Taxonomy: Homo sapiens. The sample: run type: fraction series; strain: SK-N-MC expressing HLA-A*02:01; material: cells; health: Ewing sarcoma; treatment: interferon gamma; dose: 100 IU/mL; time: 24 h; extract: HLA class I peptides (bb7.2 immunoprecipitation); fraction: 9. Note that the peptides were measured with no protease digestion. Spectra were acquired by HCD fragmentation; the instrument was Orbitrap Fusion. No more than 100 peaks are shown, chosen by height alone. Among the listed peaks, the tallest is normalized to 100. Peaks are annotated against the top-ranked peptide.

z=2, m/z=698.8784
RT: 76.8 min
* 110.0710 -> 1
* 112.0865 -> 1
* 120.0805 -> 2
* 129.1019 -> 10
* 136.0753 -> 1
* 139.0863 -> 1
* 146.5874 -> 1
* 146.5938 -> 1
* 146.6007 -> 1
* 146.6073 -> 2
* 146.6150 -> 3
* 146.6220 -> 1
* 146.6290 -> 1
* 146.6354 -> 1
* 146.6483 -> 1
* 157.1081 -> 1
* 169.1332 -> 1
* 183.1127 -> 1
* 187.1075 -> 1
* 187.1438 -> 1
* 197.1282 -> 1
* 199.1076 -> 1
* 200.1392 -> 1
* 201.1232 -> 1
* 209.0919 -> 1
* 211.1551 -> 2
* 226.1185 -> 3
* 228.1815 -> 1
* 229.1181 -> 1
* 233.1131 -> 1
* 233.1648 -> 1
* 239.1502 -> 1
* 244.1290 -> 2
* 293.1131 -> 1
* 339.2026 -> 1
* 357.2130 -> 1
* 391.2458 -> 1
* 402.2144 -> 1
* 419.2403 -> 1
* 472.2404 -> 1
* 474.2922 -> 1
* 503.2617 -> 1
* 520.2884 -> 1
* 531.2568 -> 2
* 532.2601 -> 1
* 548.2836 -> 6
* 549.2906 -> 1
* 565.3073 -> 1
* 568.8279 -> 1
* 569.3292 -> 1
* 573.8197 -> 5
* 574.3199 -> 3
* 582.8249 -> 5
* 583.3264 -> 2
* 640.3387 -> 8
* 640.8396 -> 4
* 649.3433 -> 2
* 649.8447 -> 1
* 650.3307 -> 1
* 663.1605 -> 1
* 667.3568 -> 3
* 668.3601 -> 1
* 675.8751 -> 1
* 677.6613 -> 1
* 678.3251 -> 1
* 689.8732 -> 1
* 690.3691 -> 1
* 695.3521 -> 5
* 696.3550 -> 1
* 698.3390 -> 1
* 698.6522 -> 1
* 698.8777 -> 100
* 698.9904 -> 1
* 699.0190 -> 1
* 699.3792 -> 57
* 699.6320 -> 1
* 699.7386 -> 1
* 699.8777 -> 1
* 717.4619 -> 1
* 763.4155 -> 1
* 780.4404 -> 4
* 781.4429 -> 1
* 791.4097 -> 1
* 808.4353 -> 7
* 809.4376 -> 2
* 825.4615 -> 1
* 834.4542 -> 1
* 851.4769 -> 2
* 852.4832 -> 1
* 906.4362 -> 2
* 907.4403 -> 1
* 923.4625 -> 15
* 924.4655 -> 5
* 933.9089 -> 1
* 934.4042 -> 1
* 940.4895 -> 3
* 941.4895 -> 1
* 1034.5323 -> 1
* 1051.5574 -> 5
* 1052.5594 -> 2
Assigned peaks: 233.1131 = y(2) +DV, 474.2922 = y(4) +KL, 419.2403 = b(3) +RVY, 548.2836 = b(4) +E, 695.3521 = b(5) +F, 808.4353 = b(6) +L, 923.4625 = b(7) +D, 1051.5574 = b(8) +K, 582.8249 = b(9)^2 +L, 640.3387 = b(10)^2 +D, 239.1502 = b(2)-NH3, 402.2144 = b(3)-NH3, 531.2568 = b(4)-NH3, 678.3251 = b(5)-NH3, 791.4097 = b(6)-NH3, 906.4362 = b(7)-NH3, 1034.5323 = b(8)-NH3, 573.8197 = b(9)-H2O^2, 228.1815 = a(2), 391.2458 = a(3), 520.2884 = a(4), 667.3568 = a(5), 780.4404 = a(6), 689.8732 = precursor-H2O^2, 690.3691 = precursor-NH3^2, 698.8777 = precursor^2, 201.1232 = int(LD-CO), 229.1181 = int(LD), 244.1290 = int(DK), 293.1131 = int(YE), 357.2130 = int(LDK), 472.2404 = int(DKLD), 112.0865 = imm R-NH3, 120.0805 = imm F, 136.0753 = imm Y, 532.2601 = b(4)-NH3 isotope, 549.2906 = b(4) isotope, 574.3199 = b(9)-H2O^2 isotope, 583.3264 = b(9)^2 isotope, 640.8396 = b(10)^2 isotope, 668.3601 = a(5) isotope, 696.3550 = b(5) isotope, 699.3792 = precursor^2 isotope, 699.8777 = precursor^2 2nd isotope, 781.4429 = a(6) isotope, 809.4376 = b(6) isotope, 907.4403 = b(7)-NH3 isotope, 924.4655 = b(7) isotope, 1052.5594 = b(8) isotope
Sequences that fit:
  RVYEFLDKLDV, 0.99
Modified residues: none | Precursor mass error: +1.7 ppm | Share of listed intensity explained: 82% | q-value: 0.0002 | Source protein: 26S proteasome non-ATPase regulatory subunit 3 (PSMD3, O43242) | Protein positions: 216-226 | Taxon: Homo sapiens | Measured neutral mass: 1395.742 Da | Residues whose order the peaks leave open: R1-Y3